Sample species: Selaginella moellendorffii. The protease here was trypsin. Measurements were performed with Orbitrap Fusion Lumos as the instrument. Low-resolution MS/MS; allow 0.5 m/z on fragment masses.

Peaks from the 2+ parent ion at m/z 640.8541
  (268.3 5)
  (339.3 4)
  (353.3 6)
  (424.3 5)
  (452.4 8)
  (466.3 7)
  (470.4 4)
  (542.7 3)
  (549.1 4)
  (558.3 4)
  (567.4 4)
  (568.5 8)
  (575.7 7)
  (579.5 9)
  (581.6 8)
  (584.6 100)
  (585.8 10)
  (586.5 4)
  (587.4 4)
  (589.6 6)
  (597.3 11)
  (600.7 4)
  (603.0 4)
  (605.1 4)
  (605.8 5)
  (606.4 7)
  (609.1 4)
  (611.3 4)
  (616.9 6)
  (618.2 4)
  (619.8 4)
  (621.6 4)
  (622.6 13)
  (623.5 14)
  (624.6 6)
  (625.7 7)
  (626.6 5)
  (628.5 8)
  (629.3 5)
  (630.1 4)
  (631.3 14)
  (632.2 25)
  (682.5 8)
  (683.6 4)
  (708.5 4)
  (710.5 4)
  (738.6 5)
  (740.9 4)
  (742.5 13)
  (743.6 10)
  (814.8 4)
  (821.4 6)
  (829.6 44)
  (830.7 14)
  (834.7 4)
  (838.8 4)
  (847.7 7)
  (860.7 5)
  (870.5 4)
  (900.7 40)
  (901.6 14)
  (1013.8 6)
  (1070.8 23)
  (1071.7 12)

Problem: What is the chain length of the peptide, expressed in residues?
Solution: Residue count: 11.

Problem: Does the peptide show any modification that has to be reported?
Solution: The answer is no.

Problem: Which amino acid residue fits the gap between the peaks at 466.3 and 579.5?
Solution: Gap of 113.2 observed, consistent with residue mass 113.1 for leucine or isoleucine (L/I).

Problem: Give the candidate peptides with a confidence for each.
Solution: LPGLASYIYQR
Est. probability: 0.99

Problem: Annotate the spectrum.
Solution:
ion	m/z
y3	466.3
y4	579.5
y5	742.5
y6	829.6
y7	900.7
y8	1013.8
y9	1070.8
y10^2	584.6
b3	268.3
b5	452.4
a4	353.3
parent-H2O^2	632.2
y6 isotope	830.7
y7 isotope	901.6
y9 isotope	1071.7